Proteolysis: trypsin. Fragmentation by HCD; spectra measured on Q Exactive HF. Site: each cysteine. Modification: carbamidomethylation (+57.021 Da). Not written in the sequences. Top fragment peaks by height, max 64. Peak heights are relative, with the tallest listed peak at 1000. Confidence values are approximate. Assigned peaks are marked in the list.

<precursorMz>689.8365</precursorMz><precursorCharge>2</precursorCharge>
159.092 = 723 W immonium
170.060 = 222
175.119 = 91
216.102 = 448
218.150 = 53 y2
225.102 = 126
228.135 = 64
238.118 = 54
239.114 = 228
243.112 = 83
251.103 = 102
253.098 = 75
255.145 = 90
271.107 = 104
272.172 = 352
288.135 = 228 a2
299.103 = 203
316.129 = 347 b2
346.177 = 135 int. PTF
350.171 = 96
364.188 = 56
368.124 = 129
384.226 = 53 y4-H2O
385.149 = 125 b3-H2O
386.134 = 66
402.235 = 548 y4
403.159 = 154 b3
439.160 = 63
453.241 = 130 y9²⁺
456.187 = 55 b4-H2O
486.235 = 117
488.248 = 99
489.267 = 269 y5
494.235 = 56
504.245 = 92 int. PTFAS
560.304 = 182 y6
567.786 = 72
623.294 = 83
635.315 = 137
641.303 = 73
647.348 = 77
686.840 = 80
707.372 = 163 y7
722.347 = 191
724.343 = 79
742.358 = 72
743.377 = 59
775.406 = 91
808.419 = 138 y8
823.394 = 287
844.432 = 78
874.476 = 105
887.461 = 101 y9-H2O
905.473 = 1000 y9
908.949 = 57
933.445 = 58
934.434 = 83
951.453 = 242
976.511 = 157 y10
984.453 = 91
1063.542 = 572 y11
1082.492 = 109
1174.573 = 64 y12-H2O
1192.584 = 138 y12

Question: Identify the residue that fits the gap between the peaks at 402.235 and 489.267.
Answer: Here the gap is 87.032, a match for serine (S) with its residue mass of 87.032.

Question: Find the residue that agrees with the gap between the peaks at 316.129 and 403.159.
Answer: With a residue mass of 87.032, serine (S) matches the gap of 87.030.

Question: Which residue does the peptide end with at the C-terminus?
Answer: It is lysine (K).

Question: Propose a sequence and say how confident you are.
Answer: WESAPTFASPSAK, probability 99%

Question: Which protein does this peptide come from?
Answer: Tripeptidyl-peptidase 2 (TPP2, F4JVN6), residues 822 to 834; the same sequence is also encoded elsewhere (other genes: 3).

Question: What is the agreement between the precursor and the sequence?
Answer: Calc. m/z 689.8355, error +1.4 ppm.

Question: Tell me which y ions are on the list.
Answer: y2, y4, y5, y6, y7, y8, y9, y10, y11 and y12.

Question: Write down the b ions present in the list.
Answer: b2 and b3.